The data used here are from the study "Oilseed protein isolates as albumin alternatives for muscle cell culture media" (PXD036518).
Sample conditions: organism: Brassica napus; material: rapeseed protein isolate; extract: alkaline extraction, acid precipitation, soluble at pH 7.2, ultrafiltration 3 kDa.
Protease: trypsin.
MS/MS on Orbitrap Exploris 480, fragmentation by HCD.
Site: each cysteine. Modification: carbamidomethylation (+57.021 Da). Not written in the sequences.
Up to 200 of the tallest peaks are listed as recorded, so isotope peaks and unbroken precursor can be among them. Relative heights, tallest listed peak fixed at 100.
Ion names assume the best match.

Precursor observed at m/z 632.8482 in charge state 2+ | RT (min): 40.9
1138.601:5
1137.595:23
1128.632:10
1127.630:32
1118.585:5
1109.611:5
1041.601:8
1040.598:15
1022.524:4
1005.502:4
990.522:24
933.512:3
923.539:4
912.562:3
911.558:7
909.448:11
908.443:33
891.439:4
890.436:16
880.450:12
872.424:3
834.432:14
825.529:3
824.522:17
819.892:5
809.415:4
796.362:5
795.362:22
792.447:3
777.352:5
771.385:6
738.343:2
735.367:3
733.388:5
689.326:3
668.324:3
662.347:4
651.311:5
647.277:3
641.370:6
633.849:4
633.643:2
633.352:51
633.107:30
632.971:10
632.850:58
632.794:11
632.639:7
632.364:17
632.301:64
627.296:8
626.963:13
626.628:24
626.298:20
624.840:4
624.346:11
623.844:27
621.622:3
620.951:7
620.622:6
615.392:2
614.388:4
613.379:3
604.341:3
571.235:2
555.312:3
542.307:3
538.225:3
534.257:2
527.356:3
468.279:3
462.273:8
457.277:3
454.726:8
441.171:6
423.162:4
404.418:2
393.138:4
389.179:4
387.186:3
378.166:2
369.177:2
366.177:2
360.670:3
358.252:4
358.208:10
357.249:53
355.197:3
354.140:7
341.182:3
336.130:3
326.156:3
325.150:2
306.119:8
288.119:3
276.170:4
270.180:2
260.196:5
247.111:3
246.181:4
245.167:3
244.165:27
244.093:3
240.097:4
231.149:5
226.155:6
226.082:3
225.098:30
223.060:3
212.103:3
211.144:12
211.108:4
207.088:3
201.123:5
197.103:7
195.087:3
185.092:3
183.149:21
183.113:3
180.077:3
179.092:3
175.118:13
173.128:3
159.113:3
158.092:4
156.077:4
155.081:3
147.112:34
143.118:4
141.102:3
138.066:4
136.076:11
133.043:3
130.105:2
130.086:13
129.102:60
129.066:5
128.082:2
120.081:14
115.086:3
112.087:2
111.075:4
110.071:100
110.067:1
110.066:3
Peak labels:
147.112 → y1 +K
260.196 → y2 +I
357.249 → y3 +P
527.356 → y5 +GL
614.388 → y6 +S
824.522 → y8 +PI
911.558 → y9 +S
1040.598 → y10 +E
1127.630 → y11 +S
225.098 → b2 +HS
354.140 → b3 +E
441.171 → b4 +S
538.225 → b5 +P
651.311 → b6 +I
326.156 → b6 2+
738.343 → b7 +S
795.362 → b8 +G
908.443 → b9 +L
454.726 → b9 2+
1005.502 → b10 +P
1118.585 → b11 +I
129.102 → y1-H2O
130.086 → y1-NH3
1109.611 → y11-H2O
555.312 → y11-H2O 2+
207.088 → b2-H2O
336.130 → b3-H2O
423.162 → b4-H2O
360.670 → b7-H2O 2+
777.352 → b8-H2O
389.179 → b8-H2O 2+
890.436 → b9-H2O
197.103 → a2
880.450 → a9
623.844 → prec-H2O 2+
632.850 → prec 2+
173.128 → int. IS-CO
183.113 → int. IS-H2O
183.149 → int. PI-CO
185.092 → int. SP
201.123 → int. IS
211.144 → int. PI
355.197 → int. PISG
468.279 → int. PISGL
110.071 → H immonium
111.075 → H immonium isotope
130.105 → y1-H2O isotope
358.252 → y3 isotope
615.392 → y6 isotope
624.346 → prec-H2O 2+ isotope
633.352 → prec 2+ isotope
633.849 → prec 2+ 2nd isotope
796.362 → b8 isotope
825.529 → y8 isotope
891.439 → b9-H2O isotope
909.448 → b9 isotope
912.562 → y9 isotope
1041.601 → y10 isotope
1128.632 → y11 isotope
First choice: HSESPISGLPIK
ID confidence: 99%
Modifications: none; Elemental formula: C56H93N15O18; Monoisotopic mass: 1263.6823 Da; Mass error: -0.4 ppm; Explained intensity: 58%; Bonds covered: 11 of 11; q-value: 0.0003; Residues whose order the peaks leave open: none
Likely interfering peptide: KFGVTEFVNPK (2+, m/z 633.35): y2 244.165, b2 276.170, y3 358.208, y4 457.277, y5 604.341, b6 662.347, y6 733.388, b7 809.415, y7 834.432, y9 990.522, b9 1022.524, y10 1137.595